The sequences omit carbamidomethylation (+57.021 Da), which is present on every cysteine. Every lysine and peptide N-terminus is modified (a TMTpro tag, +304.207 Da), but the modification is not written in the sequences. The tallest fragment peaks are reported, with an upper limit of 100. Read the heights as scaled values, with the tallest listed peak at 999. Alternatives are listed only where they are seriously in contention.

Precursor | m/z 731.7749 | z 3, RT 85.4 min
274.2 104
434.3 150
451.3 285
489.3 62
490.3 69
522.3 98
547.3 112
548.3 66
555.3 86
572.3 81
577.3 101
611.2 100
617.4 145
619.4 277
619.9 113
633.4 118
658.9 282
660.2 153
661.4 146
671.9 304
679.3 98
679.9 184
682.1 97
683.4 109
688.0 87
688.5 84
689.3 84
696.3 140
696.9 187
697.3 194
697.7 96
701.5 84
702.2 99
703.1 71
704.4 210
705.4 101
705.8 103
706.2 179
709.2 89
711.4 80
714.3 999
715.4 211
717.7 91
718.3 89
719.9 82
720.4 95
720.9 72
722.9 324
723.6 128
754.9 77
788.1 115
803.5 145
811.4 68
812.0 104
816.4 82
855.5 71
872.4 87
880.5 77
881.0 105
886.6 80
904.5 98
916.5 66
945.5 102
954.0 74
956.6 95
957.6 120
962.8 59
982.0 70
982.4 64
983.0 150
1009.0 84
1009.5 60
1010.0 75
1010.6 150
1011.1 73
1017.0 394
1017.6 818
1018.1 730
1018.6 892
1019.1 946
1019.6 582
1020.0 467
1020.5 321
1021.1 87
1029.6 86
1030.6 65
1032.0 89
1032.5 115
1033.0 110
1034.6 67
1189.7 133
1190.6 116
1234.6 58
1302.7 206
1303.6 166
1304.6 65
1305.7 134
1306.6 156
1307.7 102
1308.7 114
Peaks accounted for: 572.3 y5, 855.5 y8 +GLL, 956.6 y9 +T, 880.5 y13^2+, 434.3 b1 +E, 547.3 b2 +L, 490.3 b3^2+ +K, 619.4 b5^2+ +EE, 754.9 b8^2+ +TGL, 811.4 b9^2+ +L, 954.0 b12^2+ +GQV, 962.8 b3-17, 555.3 y5-17 or b4^2+
Candidates, best first: {"ELKEETGLLGQVLR": 0.90}
Mods: only the fixed ones
Chemical formula: C85[13C]14H171N21[15N]4O29
Calculated monoisotopic mass: 2192.3026 Da
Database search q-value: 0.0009
Protein match: Nudix hydrolase family protein (KY5_6356, A0A291QIR2)
Position in protein: 56-69
Precursor neutral mass: 2192.303 Da
Order taken from the database: G7-L8, G10-V12, L13-R14

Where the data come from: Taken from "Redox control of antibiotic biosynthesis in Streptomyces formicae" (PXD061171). Material from Streptomyces formicae was analysed. Conditions of this sample: material: whole-cell biomass; medium: SFM agar; time: 5 days growth. Proteins were proteolysed with trypsin. The instrument in this experiment was Orbitrap Eclipse; ions were fragmented by CID. MS2 resolution: low (0.5 m/z tolerance).